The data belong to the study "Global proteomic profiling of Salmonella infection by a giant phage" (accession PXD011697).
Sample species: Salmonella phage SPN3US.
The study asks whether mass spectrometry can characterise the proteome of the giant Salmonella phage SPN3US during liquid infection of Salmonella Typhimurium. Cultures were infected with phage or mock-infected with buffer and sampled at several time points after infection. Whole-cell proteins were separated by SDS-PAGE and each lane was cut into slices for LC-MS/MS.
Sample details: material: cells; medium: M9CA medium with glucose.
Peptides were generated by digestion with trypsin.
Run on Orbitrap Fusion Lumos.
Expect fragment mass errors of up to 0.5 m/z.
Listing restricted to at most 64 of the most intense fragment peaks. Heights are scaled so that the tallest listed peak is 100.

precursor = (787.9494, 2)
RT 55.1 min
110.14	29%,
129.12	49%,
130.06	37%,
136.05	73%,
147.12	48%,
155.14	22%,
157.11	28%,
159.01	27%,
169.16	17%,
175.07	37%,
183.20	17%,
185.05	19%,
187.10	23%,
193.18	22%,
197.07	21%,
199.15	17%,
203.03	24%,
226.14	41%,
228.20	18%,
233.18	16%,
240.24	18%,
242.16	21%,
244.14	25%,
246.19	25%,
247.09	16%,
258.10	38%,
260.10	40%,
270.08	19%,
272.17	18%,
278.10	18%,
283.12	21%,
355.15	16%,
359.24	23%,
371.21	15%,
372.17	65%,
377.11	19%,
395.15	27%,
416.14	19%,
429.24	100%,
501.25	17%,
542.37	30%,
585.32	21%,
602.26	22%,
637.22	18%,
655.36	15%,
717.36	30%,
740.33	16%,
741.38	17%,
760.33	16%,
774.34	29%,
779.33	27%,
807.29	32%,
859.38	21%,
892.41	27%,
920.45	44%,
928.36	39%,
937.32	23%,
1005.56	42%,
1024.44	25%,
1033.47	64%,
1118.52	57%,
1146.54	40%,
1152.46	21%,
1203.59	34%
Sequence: RYTSEIGIIIGPQK (99%)
Precursor mass error: +0.9 ppm
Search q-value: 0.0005
Measured neutral mass: 1573.884 Da
Marked peaks: 129.12 = a1 or y1-H2O | 136.05 = immonium Y | 147.12 = y1 | 258.10 = y2-NH3 | 355.15 = y3-NH3 | 372.17 = y3 | 429.24 = y4 | 542.37 = y5 | 602.26 = b11^2 | 637.22 = b5 | 655.36 = y6 | 807.29 = b7 | 892.41 = a8 | 920.45 = b8 | 1033.47 = b9 | 1146.54 = b10 | 1203.59 = b11